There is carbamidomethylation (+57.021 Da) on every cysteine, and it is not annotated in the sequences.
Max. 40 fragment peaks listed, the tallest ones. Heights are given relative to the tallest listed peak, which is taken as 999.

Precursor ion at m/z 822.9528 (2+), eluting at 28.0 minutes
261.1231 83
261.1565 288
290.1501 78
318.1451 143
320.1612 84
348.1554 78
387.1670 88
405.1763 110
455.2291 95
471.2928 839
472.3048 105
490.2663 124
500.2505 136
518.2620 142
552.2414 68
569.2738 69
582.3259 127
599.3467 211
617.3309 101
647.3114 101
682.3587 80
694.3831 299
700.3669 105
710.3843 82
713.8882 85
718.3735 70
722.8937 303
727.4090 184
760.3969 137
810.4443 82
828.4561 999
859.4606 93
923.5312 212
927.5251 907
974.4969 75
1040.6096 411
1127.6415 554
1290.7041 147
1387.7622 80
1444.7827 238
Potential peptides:
1) SIGPYSLVTQQPLGGK	very high
PTMs: none
Intensity explained: 83%
From protein: DNA-directed RNA polymerase subunit beta (rpoB, Q1D7U3)
Residues: 1285-1300
Species: Myxococcus xanthus
Precursor neutral mass: 1643.891 Da
Order not shown by the fragments: S1-I2, P12-L13, G14-K16
Peak labels: 261.1565 y3; 471.2928 y5; 599.3467 y6; 727.4090 y7; 828.4561 y8; 927.5251 y9; 1040.6096 y10; 1127.6415 y11; 1290.7041 y12; 1387.7622 y13; 694.3831 y13++; 1444.7827 y14; 722.8937 y14++; 518.2620 b5; 718.3735 b7; 582.3259 y6-NH3; 710.3843 y7-NH3; 810.4443 y8-H2O; 713.8882 y14-H2O++; 500.2505 b5-H2O; 700.3669 b7-H2O; 490.2663 a5; 261.1231 internal PY; 318.1451 internal GPY; 348.1554 internal PYS; 405.1763 internal GPYS

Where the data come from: The sample was sourced from Myxococcus xanthus DK 1622. Conditions of this sample: strain: DK1622 background; material: cells. Cleaved with trypsin. How were the spectra acquired? On Orbitrap Exploris 480, using HCD.